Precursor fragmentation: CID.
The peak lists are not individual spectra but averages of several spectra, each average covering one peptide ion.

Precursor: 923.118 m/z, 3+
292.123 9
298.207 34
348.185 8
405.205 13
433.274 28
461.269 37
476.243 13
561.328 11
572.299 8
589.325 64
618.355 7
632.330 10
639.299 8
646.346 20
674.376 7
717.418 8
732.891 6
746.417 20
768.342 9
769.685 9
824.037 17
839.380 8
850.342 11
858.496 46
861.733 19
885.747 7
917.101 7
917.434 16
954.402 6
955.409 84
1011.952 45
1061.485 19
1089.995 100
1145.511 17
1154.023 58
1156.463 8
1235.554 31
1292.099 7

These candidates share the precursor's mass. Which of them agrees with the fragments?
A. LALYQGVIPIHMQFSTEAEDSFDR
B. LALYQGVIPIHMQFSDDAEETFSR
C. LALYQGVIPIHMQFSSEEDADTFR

Option B. The counts of b and y ions that match are 17 for A, 19 for B and 15 for C.

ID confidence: 0.99
Ions assigned:
639.299 → y5
768.342 → y6
839.380 → y7
954.402 → y8
1156.463 → y10
850.342 → y14(2+)
955.409 → y16(2+)
1011.952 → y17(2+)
1061.485 → y18(2+)
1089.995 → y19(2+)
1154.023 → y20(2+)
1235.554 → y21(2+)
824.037 → y21(3+)
1292.099 → y22(2+)
861.733 → y22(3+)
298.207 → b3
461.269 → b4
589.325 → b5
646.346 → b6
858.496 → b8
732.891 → b13(2+)
1145.511 → y20-NH3(2+)
572.299 → b5-NH3
433.274 → a4
561.328 → a5
618.355 → a6
917.101 → p-H2O(3+)
917.434 → p-NH3(3+)
292.123 → YQ internal
348.185 → ALY internal
405.205 → LYQ internal
476.243 → ALYQ internal